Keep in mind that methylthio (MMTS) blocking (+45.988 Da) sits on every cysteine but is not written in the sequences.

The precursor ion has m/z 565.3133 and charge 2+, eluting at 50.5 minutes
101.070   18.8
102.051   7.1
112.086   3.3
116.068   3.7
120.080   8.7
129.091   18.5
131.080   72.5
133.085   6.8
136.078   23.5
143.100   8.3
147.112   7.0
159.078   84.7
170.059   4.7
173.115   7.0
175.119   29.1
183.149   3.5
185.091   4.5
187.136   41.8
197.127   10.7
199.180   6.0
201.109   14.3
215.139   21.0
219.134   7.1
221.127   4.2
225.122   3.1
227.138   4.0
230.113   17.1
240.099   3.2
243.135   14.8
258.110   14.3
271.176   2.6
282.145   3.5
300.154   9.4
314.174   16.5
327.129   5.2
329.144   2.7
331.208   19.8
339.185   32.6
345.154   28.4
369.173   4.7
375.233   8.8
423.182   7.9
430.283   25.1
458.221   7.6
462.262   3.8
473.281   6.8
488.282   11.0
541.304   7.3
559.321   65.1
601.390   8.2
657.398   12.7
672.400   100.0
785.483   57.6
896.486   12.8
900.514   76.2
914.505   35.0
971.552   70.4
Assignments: y1 (175.119); y3 (331.208); y4 (430.283); y5 (559.321); y6 (672.400); y7 (785.483); y8 (900.514); y9 (971.552); b2 (159.078); b3 (230.113); b5 (458.221); y5-H2O (541.304); b4-H2O (327.129); a2 (131.080); LE-CO internal (215.139); LE-H2O internal (225.122); LE internal (243.135); AAD internal (258.110); ADL internal (300.154); R-NH3 immonium (112.086)
Candidate sequences:
#1 SAADLLEVGVR	confident, 99%
Calculated monoisotopic mass: 1128.6139 Da
Precursor mass error: -1.6 ppm
Share of listed intensity explained: 63%
Cleavages seen: 8 of 10
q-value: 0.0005

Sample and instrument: This one is from Acipenser baerii. Proteolysis: trypsin. MS/MS acquired on Orbitrap Exploris 480.